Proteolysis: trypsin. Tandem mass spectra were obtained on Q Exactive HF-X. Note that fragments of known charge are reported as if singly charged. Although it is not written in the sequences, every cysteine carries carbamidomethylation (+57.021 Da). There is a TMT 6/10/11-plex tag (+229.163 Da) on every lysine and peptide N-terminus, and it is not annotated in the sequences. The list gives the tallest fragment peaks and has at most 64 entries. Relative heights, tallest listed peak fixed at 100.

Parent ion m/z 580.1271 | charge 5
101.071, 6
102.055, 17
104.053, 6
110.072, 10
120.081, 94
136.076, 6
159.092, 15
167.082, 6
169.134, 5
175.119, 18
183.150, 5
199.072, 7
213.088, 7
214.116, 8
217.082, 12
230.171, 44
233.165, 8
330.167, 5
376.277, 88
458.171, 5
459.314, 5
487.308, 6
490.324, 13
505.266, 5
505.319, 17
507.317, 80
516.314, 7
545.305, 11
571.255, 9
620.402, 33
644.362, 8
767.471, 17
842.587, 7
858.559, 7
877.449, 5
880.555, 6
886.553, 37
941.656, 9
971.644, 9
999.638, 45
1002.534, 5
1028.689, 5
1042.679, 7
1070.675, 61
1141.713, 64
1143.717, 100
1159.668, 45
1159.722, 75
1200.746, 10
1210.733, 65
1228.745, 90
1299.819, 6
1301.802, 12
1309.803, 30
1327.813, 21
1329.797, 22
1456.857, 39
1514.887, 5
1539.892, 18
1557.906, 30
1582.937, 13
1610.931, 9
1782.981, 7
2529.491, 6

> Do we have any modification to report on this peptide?
The answer is no.

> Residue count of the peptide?
A total of 21 residues.

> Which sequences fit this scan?
KNGQLAASVETAGDSELFLMK, near certain, 99%

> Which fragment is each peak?
376.277 is y(1), 507.317 is y(2), 620.402 is y(3), 767.471 is y(4), 880.555 is y(5), 886.553 is b(4), 999.638 is b(5), 1070.675 is b(6), 1141.713 is b(7), 1228.745 is b(8), 1327.813 is b(9), 1456.857 is b(10), 1557.906 is b(11), 1210.733 is b(8)-H2O, 1309.803 is b(9)-H2O, 1539.892 is b(11)-H2O, 1610.931 is b(12)-H2O, 1782.981 is b(14)-H2O, 858.559 is a(4), 971.644 is a(5), 1042.679 is a(6), 1200.746 is a(8), 1299.819 is a(9), 199.072 is internal-SE-H2O, 217.082 is internal-SE, 330.167 is internal-VET, 101.071 is imm. Q, 102.055 is imm. E, 104.053 is imm. M, 120.081 is imm. F, 230.171 is cleaved tag